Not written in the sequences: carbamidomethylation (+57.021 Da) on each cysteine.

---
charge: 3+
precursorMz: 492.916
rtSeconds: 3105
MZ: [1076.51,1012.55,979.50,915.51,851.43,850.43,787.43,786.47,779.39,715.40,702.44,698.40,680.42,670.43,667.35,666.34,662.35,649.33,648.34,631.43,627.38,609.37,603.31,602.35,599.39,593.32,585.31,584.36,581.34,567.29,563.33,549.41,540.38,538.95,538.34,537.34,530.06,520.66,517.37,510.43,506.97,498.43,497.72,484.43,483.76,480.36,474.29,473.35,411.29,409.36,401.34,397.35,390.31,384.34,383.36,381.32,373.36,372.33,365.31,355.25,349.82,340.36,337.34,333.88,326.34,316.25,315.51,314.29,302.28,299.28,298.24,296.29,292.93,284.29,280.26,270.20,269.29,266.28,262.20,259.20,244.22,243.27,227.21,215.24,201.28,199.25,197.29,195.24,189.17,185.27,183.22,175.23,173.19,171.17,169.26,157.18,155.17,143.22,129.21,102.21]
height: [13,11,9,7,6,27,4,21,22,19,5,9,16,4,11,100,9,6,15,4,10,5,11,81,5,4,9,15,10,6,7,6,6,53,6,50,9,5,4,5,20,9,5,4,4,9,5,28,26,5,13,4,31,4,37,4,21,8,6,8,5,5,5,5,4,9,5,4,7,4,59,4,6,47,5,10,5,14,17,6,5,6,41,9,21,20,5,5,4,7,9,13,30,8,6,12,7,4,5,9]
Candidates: {"ISTVPEAIEM(+15.99)QSR": 0.99}
Calculated mass: 1475.7290 Da
Explained intensity: 47%
Bond coverage: 9 of 12
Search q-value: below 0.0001
Stretches of unproven order: I1-T3, M10-Q11
Assignments: 157.18: y1-H2O, 173.19: a2, 175.23: y1, 183.22: b2-H2O, 201.28: b2 or b4^2, 262.20: y2, 284.29: b3-H2O, 302.28: b3, 314.29: b6^2, 349.82: b7^2, 372.33: y3-H2O, 383.36: b4-H2O, 384.34: b4-H2O iso1, 390.31: y3 or y6^2, 401.34: b4, 480.36: b5-H2O, 498.43: b5, 537.34: y4, 538.34: y4 iso1, 538.95: y9^2, 609.37: b6-H2O, 627.38: b6, 648.34: y5-H2O, 666.34: y5, 667.35: y5 iso1, 680.42: b7-H2O, 698.40: b7, 779.39: y6, 850.43: y7, 851.43: y7 iso1, 979.50: y8, 1076.51: y9

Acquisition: Peptides were produced with trypsin as the protease. Run on Orbitrap Fusion Lumos. Expect fragment mass errors of up to 0.5 m/z.